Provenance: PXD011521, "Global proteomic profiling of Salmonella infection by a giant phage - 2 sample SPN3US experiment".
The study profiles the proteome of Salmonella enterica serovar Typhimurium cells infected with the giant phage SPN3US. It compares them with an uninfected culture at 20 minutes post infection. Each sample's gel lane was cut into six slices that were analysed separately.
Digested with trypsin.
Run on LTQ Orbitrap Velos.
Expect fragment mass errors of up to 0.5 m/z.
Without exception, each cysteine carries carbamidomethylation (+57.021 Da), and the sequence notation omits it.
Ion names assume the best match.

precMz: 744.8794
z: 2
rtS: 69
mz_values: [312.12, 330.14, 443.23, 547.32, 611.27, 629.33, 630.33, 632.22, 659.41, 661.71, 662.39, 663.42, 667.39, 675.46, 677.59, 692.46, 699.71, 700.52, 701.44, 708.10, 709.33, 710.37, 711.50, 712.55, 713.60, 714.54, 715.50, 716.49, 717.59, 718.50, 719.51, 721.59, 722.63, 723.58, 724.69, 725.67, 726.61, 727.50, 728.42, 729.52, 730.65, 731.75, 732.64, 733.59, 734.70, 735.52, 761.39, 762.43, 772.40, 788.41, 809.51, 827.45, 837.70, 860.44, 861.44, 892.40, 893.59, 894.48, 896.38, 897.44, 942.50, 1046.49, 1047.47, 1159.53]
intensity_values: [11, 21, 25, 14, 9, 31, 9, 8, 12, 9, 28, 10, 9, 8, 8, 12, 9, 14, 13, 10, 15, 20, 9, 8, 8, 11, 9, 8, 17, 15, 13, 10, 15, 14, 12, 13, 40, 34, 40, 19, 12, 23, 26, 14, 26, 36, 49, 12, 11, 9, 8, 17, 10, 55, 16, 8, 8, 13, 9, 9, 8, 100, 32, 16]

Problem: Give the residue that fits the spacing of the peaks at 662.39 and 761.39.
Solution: The spacing of 99.00 matches valine (V), whose residue mass is 99.07.

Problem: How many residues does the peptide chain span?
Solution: Residues: 13.

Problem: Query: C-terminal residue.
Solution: Lysine (K).

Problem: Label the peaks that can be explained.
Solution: 547.32 y_5; 662.39 y_6 +D; 761.39 y_7 +V; 860.44 y_8 +V; 1046.49 y_9 +W; 1159.53 y_10 +I; 659.41 y_12^2+ +SA; 330.14 b_3 +[+42.0106]-ESA; 443.23 b_4 +I; 629.33 b_5 +W; 728.42 b_6 +V; 827.45 b_7 +V; 942.50 b_8 +D; 312.12 b_3-H2O; 611.27 b_5-H2O; 710.37 b_6-H2O; 809.51 b_7-H2O; 735.52 parent-H2O^2+; 630.33 b_5 isotope; 663.42 y_6 isotope; 711.50 b_6-H2O isotope; 729.52 b_6 isotope; 762.43 y_7 isotope; 861.44 y_8 isotope; 1047.47 y_9 isotope

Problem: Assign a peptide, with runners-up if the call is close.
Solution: [+42.0106]-ESAIWVVDGETIK
Chance of being right: 0.85